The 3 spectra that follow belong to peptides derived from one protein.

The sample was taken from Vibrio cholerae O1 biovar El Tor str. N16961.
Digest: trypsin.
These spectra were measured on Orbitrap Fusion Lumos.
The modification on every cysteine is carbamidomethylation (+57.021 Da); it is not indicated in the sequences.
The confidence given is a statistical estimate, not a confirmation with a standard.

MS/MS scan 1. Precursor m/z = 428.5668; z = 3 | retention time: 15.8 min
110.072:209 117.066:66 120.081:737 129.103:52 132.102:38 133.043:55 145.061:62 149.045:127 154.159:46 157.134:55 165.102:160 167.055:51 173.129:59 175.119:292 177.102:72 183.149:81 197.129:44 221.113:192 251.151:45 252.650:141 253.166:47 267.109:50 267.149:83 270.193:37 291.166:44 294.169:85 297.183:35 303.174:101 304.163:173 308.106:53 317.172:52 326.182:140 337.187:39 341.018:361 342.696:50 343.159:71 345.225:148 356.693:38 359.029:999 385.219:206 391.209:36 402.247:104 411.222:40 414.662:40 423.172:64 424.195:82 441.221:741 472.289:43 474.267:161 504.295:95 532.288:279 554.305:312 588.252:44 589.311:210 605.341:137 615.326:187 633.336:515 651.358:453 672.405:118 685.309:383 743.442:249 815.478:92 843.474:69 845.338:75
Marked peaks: 175.119 = y1 | 304.163 = y2 | 441.221 = y3 | 221.113 = y3++ | 554.305 = y4 | 651.358 = y5 | 326.182 = y5++ | 270.193 = b2 | 385.219 = b3 | 532.288 = b4 | 633.336 = b5 | 317.172 = b5++ | 843.474 = b7 | 424.195 = y3-NH3 | 253.166 = b2-NH3 | 615.326 = b5-H2O | 356.693 = b6-H2O++ | 504.295 = a4 | 605.341 = a5 | 815.478 = a7 | 251.151 = int LH | 267.109 = int HE | 110.072 = imm H | 120.081 = imm F
ID: LRDFTPLHER (confident, 99%)
Probably mixed in: SGFFCPCHGSK (3+, m/z 428.51): 145.061 = b2 | 291.166 = y3 | 588.252 = y5 | 685.309 = y6 | 845.338 = y7

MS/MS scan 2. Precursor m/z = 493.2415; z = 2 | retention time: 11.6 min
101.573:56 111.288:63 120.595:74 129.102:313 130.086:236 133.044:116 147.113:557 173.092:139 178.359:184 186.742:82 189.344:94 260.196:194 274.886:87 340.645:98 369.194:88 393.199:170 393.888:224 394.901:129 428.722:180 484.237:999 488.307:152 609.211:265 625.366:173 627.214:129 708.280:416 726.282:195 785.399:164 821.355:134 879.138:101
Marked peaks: 147.113 = y1 | 260.196 = y2 | 488.307 = y4 | 625.366 = y5 | 785.399 = y6 | 393.199 = y6++ | 428.722 = y7++ | 627.214 = b5 | 726.282 = b6 | 129.102 = y1-H2O | 130.086 = y1-NH3 | 609.211 = b5-H2O | 708.280 = b6-H2O | 821.355 = b7-H2O | 173.092 = a2 | 484.237 = precursor-H2O++ | 133.044 = imm C(cam)
ID: EACHEVLK (confident, 99%)

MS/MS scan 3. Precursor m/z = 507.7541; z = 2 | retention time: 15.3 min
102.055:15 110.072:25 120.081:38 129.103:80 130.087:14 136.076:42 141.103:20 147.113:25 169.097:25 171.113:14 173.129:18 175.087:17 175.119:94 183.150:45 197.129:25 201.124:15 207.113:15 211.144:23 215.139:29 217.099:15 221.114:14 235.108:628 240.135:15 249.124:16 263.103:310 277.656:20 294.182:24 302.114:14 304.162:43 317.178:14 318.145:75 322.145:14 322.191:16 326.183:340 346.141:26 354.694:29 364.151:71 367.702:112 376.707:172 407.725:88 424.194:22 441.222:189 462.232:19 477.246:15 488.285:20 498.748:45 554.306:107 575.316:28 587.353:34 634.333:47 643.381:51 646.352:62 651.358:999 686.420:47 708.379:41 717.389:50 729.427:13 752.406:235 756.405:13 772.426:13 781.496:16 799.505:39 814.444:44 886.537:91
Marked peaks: 175.119 = y1 | 304.162 = y2 | 441.222 = y3 | 554.306 = y4 | 277.656 = y4++ | 651.358 = y5 | 326.183 = y5++ | 752.406 = y6 | 376.707 = y6++ | 263.103 = b2 | 364.151 = b3 | 424.194 = y3-NH3 | 634.333 = y5-NH3 | 317.178 = y5-H2O++ | 367.702 = y6-H2O++ | 346.141 = b3-H2O | 235.108 = a2 | 498.748 = precursor-H2O++ | 183.150 = int PL-CO | 211.144 = int PL | 249.124 = int FT | 477.246 = int PLHE | 102.055 = imm E | 110.072 = imm H | 120.081 = imm F
ID: DFTPLHER (confident, 99%)

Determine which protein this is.
Citrate synthase (VC_2092, Q9KQA8).

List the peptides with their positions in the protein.
EACHEVLK (323-330), LRDFTPLHER (421-430), DFTPLHER (423-430).

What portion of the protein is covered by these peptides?
Of the 431 residues in the protein, the peptides cover 18, or 4%.